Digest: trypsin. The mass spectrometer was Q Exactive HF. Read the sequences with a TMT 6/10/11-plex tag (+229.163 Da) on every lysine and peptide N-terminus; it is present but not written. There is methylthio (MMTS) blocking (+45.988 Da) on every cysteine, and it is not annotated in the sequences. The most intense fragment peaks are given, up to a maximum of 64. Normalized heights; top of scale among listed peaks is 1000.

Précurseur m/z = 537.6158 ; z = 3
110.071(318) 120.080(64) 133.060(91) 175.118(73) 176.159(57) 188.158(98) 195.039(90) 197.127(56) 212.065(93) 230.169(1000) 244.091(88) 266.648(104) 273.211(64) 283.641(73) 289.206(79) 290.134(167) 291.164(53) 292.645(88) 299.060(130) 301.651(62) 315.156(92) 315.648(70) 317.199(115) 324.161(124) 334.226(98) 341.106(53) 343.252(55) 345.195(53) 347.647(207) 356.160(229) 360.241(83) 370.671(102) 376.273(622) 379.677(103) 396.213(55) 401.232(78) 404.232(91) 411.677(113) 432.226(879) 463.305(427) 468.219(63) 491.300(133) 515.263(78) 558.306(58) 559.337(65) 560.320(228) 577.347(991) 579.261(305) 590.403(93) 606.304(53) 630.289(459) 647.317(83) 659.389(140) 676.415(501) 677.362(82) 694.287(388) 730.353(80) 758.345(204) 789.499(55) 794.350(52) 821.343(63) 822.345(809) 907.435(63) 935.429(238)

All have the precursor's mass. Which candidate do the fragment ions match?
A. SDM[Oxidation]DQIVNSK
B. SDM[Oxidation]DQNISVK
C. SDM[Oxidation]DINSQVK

SDM[Oxidation]DQIVNSK (A). The b and y ion matches total 11 for A, 7 for B and 5 for C.

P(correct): 99%
Annotation: 230.169 [cleaved tag]; 577.347 [y3]; 432.226 [b2]; 822.345 [b5]; 376.273 [y1]; 676.415 [y4]; 630.289 [b4-CH4SO]; 463.305 [y2]; 694.287 [b4]; 579.261 [b3]; 935.429 [b6]; 560.320 [y3-NH3]; 758.345 [b5-CH4SO]; 659.389 [y4-NH3]; 317.199 [b1]; 404.232 [a2]; 244.091 [int. DQ]; 289.206 [a1]; 515.263 [b3-CH4SO]; 559.337 [y3-H2O]; 907.435 [a6]; 789.499 [y5]; 794.350 [a5]